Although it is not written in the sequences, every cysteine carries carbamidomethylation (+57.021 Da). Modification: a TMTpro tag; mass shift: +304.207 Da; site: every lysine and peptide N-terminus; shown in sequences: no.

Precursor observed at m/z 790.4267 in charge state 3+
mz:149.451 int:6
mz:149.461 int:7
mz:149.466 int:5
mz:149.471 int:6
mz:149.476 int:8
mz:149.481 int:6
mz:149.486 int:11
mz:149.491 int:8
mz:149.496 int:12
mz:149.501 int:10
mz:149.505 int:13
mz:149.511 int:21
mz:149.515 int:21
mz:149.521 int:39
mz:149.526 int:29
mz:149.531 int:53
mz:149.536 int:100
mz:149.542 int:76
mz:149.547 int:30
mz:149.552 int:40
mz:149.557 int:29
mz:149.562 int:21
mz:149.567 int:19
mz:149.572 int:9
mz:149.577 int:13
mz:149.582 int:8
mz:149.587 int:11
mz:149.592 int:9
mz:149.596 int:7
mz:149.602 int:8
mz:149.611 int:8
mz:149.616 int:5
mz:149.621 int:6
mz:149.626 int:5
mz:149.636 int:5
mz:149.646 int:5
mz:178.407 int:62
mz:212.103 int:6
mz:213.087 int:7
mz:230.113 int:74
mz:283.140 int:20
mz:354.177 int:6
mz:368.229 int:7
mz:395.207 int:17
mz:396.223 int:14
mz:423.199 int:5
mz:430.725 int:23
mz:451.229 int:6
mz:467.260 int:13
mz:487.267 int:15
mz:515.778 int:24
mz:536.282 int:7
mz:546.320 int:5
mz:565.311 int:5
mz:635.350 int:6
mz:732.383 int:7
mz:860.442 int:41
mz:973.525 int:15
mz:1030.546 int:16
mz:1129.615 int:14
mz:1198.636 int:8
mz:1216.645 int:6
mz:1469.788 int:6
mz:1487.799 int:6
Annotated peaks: 230.11 [y2 +PN], 546.32 [b3 +GPS], 732.38 [b5 +AD], 860.44 [b7 +GA], 973.53 [b8 +L], 1030.55 [b9 +G], 1129.62 [b10 +V], 1216.65 [b11 +S], 1487.80 [b14 +ISA], 212.10 [y2-18], 213.09 [y2-17], 1198.64 [b11-18], 1469.79 [b14-18]
Best hit: GPSADGALGVSISAPGGAIASVPN (confidence 0.90)
Modifications: only the fixed ones
Calculated monoisotopic mass: 2368.2559 Da
Matched intensity: 19%
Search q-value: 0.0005
Source protein: Tripeptidyl-peptidase 2 (TPP2, P29144)
Species: Homo sapiens
Cleavage: one end was not made by the enzyme
Residues whose order the peaks leave open: G1-S3, A4-D5, G6-A7, I12-A14, P15-V22, P23-N24

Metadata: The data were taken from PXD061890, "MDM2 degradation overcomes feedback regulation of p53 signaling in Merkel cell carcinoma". Material from Homo sapiens was analysed. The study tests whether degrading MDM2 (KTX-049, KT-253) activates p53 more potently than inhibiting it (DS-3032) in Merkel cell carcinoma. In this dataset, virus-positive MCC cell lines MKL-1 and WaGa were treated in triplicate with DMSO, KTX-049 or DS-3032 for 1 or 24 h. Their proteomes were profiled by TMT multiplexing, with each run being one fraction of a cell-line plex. Proteins were digested with trypsin. These are HCD spectra acquired on Orbitrap Fusion Lumos.